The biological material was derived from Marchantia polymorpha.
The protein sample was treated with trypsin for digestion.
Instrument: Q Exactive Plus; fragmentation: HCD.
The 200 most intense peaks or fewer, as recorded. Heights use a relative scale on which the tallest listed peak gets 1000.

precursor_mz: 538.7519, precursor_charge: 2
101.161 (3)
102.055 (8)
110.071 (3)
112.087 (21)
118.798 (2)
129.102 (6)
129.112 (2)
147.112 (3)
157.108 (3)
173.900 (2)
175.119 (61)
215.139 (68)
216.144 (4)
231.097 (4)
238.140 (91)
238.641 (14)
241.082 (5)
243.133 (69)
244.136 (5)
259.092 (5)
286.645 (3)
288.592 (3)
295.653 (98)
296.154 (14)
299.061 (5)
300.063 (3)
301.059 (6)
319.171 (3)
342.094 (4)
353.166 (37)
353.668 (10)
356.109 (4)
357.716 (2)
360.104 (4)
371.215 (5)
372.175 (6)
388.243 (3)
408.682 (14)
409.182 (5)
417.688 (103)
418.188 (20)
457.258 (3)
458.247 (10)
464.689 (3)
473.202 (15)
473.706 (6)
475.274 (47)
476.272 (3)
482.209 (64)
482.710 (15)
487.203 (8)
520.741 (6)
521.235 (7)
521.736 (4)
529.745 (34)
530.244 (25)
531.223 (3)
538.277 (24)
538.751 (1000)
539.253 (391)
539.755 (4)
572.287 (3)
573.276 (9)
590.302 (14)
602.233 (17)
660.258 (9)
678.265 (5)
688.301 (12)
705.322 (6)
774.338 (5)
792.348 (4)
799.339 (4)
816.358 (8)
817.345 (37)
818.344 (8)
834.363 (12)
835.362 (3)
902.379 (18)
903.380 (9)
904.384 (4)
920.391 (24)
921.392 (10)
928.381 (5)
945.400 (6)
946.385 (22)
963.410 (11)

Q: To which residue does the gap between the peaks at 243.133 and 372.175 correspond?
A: The interval measures 129.042 and matches glutamate (E), residue mass 129.043.

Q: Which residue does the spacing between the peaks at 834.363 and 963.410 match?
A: Delta = 129.047; match: glutamate (E) (residue mass 129.043).

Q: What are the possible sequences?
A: IEEDDSGRR
Probability: 99%

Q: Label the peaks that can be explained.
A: [(102.055, "immonium E"), (112.087, "immonium R-17"), (129.112, "immonium R"), (157.108, "y1-18"), (175.119, "y1"), (215.139, "a2"), (216.144, "a2 iso1"), (231.097, "EE-28 internal"), (238.140, "y4^2"), (238.641, "y4^2 iso1"), (241.082, "EE-18 internal"), (243.133, "b2"), (244.136, "b2 iso1"), (259.092, "EE internal"), (286.645, "y5-18^2"), (295.653, "y5^2"), (296.154, "y5^2 iso1"), (342.094, "EDD-18 internal"), (353.166, "y6^2"), (353.668, "y6^2 iso1"), (360.104, "EDD internal"), (371.215, "y3-17"), (372.175, "b3"), (388.243, "y3"), (408.682, "y7-18^2"), (409.182, "y7-18^2 iso1"), (417.688, "y7^2"), (418.188, "y7^2 iso1"), (457.258, "y4-18"), (458.247, "y4-17"), (473.202, "y8-18^2"), (473.706, "y8-18^2 iso1"), (475.274, "y4"), (482.209, "y8^2"), (482.710, "y8^2 iso1"), (487.203, "b4"), (529.745, "parent-18^2"), (530.244, "parent-18^2 iso1"), (538.751, "parent^2"), (539.253, "parent^2 iso1"), (539.755, "parent^2 iso2"), (572.287, "y5-18"), (573.276, "y5-17"), (590.302, "y5"), (602.233, "b5"), (688.301, "y6-17"), (705.322, "y6"), (816.358, "y7-18"), (817.345, "y7-17"), (818.344, "y7-17 iso1"), (834.363, "y7"), (835.362, "y7 iso1"), (902.379, "b8"), (903.380, "b8 iso1"), (904.384, "b8 iso2"), (945.400, "y8-18"), (946.385, "y8-17"), (963.410, "y8")]

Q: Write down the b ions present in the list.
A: b2, b3, b4, b5 and b8.

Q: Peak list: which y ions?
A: y1, y3, y4, y5, y6, y7 and y8.

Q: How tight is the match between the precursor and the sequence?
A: Since the calculated m/z is 538.7520, the error works out to -0.2 ppm.